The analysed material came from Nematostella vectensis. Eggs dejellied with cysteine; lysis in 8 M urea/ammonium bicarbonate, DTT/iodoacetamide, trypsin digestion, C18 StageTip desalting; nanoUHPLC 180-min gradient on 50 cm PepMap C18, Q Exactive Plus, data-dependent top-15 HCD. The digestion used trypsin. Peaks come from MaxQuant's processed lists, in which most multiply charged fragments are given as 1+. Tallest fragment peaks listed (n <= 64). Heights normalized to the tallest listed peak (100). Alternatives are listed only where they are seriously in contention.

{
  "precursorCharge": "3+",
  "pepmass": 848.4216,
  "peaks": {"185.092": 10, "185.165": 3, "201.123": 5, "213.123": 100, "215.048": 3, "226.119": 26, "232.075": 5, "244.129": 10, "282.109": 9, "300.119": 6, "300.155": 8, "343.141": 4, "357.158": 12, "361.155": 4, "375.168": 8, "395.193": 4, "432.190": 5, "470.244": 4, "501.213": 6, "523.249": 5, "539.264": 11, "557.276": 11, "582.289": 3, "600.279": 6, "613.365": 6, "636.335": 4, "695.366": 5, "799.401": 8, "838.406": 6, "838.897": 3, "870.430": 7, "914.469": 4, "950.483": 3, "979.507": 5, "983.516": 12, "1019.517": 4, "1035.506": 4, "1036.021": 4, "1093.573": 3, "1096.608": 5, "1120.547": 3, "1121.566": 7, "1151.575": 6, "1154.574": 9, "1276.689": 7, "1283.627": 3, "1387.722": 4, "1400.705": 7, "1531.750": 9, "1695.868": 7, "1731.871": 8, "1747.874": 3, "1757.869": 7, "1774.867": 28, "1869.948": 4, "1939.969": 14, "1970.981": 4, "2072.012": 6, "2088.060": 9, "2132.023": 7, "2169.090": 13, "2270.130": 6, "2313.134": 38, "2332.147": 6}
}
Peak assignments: 185.092 is internal SP, 201.123 is internal IS, 213.123 is y2, 226.119 is b2-H2O, 244.129 is b2, 300.155 is y3, 343.141 is internal C[Carbamidomethyl]IS-H2O, 357.158 is b3-H2O, 361.155 is internal C[Carbamidomethyl]IS, 375.168 is b3, 432.190 is b4, 470.244 is internal PVC[Carbamidomethyl]I, 501.213 is b5-H2O, 557.276 is internal PVC[Carbamidomethyl]IS, 600.279 is b6-H2O, 838.406 is b15++, 1774.867 is b16, 1970.981 is b18, 2169.090 is y20, 2313.134 is b21-H2O
Rank 1: [Carbamyl]-TVMGSVSDFIIHHAHVPVC[Carbamidomethyl]ISPP 40%